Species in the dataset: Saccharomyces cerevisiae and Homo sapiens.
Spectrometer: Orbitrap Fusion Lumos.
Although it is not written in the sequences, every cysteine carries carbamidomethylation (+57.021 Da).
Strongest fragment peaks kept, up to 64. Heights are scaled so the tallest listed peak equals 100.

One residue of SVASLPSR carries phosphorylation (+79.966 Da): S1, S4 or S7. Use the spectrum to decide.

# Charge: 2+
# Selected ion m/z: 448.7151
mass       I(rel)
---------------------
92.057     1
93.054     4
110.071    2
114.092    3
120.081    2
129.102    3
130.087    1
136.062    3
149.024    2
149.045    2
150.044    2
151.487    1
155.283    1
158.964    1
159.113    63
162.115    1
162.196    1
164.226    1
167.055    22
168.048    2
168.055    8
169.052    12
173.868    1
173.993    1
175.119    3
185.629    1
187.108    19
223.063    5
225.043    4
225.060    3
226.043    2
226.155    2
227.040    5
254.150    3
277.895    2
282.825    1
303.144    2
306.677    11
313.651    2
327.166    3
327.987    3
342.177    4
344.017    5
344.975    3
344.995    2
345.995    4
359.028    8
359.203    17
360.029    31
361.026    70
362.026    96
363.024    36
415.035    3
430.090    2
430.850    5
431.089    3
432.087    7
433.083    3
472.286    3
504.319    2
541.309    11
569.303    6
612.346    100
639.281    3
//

The site that agrees with b2 at 187.108 and y5 at 639.281 is S4 and not S1. S4 accounts for y3 at 359.203 and y4 at 472.286, which S7 cannot do. Result: site S4, SVAS(+79.97)LPSR.

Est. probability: 99%
Annotation: a2 (159.113); y1 (175.119); b2 (187.108); y6-H3PO4²⁺ (306.677); b4-H3PO4 (327.166); y3-NH3 (342.177); y3 (359.203); y4 (472.286); y5-H3PO4 (541.309); y6-H3PO4 (612.346); y5 (639.281)